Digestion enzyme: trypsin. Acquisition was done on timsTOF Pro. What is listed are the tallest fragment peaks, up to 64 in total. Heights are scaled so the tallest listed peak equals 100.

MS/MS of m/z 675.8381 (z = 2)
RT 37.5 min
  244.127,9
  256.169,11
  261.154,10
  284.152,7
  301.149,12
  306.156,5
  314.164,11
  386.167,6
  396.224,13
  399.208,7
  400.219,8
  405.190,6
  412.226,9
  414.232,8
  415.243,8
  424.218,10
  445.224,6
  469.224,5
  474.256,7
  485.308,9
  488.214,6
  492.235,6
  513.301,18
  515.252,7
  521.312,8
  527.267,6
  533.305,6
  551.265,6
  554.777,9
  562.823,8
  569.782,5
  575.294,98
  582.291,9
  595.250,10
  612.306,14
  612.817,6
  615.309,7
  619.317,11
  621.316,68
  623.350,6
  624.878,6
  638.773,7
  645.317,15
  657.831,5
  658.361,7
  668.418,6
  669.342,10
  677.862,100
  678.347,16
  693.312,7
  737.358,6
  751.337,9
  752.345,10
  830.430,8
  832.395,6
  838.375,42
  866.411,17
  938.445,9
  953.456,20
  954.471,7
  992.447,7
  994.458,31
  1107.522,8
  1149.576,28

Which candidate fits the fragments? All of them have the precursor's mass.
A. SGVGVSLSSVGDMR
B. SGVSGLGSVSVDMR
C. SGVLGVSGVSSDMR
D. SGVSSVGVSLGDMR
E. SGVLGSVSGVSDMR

Answer: C, SGVLGVSGVSSDMR.

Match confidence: confident, 99%
Matched peaks: 244.127: b3 | 306.156: y2 | 396.224: b5-H2O | 414.232: b5 | 469.224: y9++ | 485.308: a6 | 513.301: b6 | 595.250: y5 | 751.337: y7 | 838.375: y8 | 994.458: y10